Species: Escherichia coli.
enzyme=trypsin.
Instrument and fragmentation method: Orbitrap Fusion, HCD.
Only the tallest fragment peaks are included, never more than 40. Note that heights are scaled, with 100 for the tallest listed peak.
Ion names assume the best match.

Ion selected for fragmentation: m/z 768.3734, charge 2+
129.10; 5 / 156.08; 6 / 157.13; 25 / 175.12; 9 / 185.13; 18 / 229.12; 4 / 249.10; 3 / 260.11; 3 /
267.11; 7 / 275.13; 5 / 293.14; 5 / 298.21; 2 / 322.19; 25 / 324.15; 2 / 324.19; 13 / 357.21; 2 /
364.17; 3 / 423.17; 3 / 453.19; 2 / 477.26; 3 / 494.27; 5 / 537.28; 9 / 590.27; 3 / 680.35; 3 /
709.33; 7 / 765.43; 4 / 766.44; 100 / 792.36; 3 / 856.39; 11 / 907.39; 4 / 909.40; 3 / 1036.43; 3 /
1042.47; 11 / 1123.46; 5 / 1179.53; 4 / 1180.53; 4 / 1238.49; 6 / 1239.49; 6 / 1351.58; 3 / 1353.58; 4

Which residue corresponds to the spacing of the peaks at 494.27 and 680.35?
The spacing of 186.08 matches tryptophan (W), whose residue mass is 186.08.

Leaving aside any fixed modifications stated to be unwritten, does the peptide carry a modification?
No.

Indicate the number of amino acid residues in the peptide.
The peptide is 12 residues long.

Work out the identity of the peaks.
175.12	y1
537.28	y4
709.33	y6
856.39	y7
1042.47	y8
1179.53	y9
590.27	y9²⁺
357.21	b3
494.27	b4
680.35	b5
1180.53	y9 M+1

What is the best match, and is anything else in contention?
KVEHWFGDYAQR
Confidence: 99%
Not ruled out: none in contention
Likely co-fragmented peptide: AILDSEDDAELAHH (2+, m/z 768.35): y1 156.08, b2 185.13, y2 293.14, b3 298.21, y3 364.17, y4 477.26, y7 792.36, y8 907.39, y9 1036.43, y10 1123.46, y11 1238.49, y12 1351.58